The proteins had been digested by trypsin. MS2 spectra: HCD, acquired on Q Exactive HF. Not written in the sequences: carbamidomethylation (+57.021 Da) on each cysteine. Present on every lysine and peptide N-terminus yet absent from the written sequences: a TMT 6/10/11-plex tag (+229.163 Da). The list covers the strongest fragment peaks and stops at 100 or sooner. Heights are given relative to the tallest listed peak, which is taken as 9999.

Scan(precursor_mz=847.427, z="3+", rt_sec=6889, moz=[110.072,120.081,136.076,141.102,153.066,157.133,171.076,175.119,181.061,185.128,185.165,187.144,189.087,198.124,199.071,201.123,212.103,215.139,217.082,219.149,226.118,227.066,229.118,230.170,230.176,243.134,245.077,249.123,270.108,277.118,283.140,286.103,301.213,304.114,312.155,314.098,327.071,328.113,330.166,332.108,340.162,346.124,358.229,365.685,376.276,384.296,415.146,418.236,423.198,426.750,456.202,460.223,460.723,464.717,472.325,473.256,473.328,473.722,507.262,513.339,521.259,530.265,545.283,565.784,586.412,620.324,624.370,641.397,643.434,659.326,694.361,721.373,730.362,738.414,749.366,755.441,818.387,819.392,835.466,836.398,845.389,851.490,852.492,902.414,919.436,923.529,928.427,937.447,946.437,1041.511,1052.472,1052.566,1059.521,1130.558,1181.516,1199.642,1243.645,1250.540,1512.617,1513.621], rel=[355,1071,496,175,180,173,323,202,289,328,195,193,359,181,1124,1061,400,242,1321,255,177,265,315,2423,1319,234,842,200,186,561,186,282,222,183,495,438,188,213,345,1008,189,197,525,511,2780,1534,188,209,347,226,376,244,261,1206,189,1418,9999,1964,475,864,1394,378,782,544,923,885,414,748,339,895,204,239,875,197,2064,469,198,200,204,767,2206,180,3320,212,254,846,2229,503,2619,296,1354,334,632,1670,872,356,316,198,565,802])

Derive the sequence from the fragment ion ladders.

The precursor ion at m/z 847.427 carries charge 3+, so its neutral mass is 2539.259 Da.

y series, read from the C-terminus, starting from water plus a proton (19.018):
y1 376.276: +357.258 = K(+229.16)
y2 473.328: +97.052 = P
y3 586.412: +113.084 = L/I
How far from the last y ion to MH+? 1953.85 = residues not identified by this step

Here is the b series, read from the N-terminus and starting from a proton (1.007):
b1 358.229: +357.222 = Q with the terminal +229.16
b2 473.256: +115.027 = D
b3 620.324: +147.068 = F
b4 749.366: +129.042 = E
b5 836.398: +87.032 = S
b6 937.447: +101.049 = T
b7 1052.472: +115.025 = D
b8 1181.516: +129.044 = E
b? 1512.617: +331.101 = residues not identified by this step

Across the two ladders, b 1512.617 to the complement of y 586.412: 442.24 = residues not identified by this step

Together the steps give QDFESTDE[gap 331.101][gap 442.24]LPK, with each open stretch written as its mass. L is written for L/I.

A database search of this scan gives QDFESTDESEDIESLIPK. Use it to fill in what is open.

- SED: calculated 331.102, observed 331.101
- IESL: calculated 442.243, observed 442.24
Its calculated mass is 2539.258 Da, and the precursor gives 2539.259.

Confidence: 0.99
Fragment matches: 120.081 = imm. F | 230.170 = whole tag | 286.103 = internal STD-H2O | 304.114 = internal STD | 312.155 = internal IES-H2O | 314.098 = internal DES-H2O | 328.113 = internal TDE-H2O | 330.166 = internal IES | 332.108 = internal DES | 346.124 = internal TDE | 358.229 = b_1 | 376.276 = y_1 | 473.256 = b_2 | 473.328 = y_2 | 586.412 = y_3 | 620.324 = b_3 | 721.373 = a_4 | 749.366 = b_4 | 818.387 = b_5-H2O | 819.392 = b_5-H2O 13C | 836.398 = b_5 | 919.436 = b_6-H2O | 937.447 = b_6 | 1052.472 = b_7 | 1181.516 = b_8 | 1250.540 = b_9-H2O | 1512.617 = b_11 | 1513.621 = b_11 13C